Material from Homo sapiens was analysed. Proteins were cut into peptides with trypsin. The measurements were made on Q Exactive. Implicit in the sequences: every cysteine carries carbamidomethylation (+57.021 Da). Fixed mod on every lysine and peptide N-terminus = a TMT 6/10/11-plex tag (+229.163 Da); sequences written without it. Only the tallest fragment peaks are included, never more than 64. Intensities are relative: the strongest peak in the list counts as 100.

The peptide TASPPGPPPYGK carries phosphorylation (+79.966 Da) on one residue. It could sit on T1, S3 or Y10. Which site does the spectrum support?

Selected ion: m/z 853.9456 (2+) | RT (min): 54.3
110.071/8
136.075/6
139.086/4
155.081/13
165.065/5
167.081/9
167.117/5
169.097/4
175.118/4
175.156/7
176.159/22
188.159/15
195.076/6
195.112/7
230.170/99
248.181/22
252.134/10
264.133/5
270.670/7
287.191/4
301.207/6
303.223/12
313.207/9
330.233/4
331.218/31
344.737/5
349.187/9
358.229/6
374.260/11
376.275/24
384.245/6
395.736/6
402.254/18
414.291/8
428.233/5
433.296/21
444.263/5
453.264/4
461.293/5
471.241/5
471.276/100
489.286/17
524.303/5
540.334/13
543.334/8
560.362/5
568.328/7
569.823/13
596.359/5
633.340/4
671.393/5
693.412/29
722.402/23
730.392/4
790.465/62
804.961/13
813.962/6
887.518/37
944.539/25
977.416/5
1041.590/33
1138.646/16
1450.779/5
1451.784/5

The modification is placed on S3, which gives TAS[Phospho]PPGPPPYGK. The ions b1 at 331.218 and b2 at 402.254 fit S3 and not T1. The ions y5 at 790.465, y6 at 887.518 and y8 at 1041.590 fit S3 and not Y10.

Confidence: almost certain, 99%
Fragment matches:
Imm-Y	136.08
PG internal	155.08
PP-CO internal	167.12
PP internal	195.11
intact tag	230.17
PPG internal	252.13
a1	303.22
b1	331.22
PPGP internal	349.19
a2	374.26
y1	376.28
b2-H2O	384.25
b2	402.25
y2	433.30
y6 2+	444.26
b3-H3PO4	471.28
b4-H3PO4	568.33
y9 2+	569.82
y3	596.36
y4	693.41
b6-H3PO4	722.40
y5	790.47
p-H3PO4 2+	804.96
y6	887.52
y7	944.54
y8	1041.59
y9	1138.65